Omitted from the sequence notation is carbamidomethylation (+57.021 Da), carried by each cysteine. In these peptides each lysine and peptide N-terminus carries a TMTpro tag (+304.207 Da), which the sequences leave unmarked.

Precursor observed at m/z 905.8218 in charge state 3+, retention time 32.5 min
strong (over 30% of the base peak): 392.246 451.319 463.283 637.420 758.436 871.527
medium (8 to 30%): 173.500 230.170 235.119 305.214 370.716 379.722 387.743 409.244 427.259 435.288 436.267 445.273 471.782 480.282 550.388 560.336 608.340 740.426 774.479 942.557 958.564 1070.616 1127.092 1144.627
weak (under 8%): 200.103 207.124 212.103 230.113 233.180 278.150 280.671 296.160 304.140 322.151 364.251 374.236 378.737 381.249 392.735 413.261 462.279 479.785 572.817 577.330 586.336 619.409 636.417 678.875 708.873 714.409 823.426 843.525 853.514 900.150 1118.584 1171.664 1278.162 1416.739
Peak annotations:
ion	m/z
b2	463.283
y1	451.319
y3	637.420
b6	871.527
b1	392.246
b5	758.436
b7	942.557
y2	550.388
y5^2	436.267
y4^2	387.743
y4	774.479
internal PH	235.119
b5-H2O	740.426
a2	435.288
b2-H2O	445.273
b8	1070.616
y8	1144.627
internal PPTLA	480.282
y19^2	1127.092
y6	958.564
cleaved tag	305.214
b3	560.336
internal PPTL	409.244
internal PPTLAQ	608.340
y11	1416.739
internal PPT	296.160
b6-H2O	853.514
internal PPT-H2O	278.150
y4-H2O^2	378.737
internal PH-CO	207.124
y11^2	708.873
y8^2	572.817
internal QT	230.113
a6	843.525
internal AQ	200.103
parent-NH3^3	900.150
b9	1171.664
y19-NH3^2	1118.584
internal SPH-H2O	304.140
y3-H2O	619.409
internal QT-H2O	212.103
internal SPH	322.151
y6^2	479.785
a1	364.251
y13^2	823.426
What it could be:
  SAPPTLAQTQGSQGESPHSVK | 99%
Formula: C104[13C]14H193N29[15N]4O39
Calculated monoisotopic mass: 2714.4485 Da
Share of listed intensity explained: 84%
Protein: BTB/POZ domain-containing protein 8 (Btbd8, D4A0X3)
Neutral mass: 2714.444 Da
Order not shown by the fragments: P4-T5, G11-Q13, G14-E15

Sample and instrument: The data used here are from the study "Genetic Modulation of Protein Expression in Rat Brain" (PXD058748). Sample organism: Rattus norvegicus. Sample details: material: whole brain. Protease used: trypsin. Which instrument and fragmentation? Orbitrap Fusion and HCD.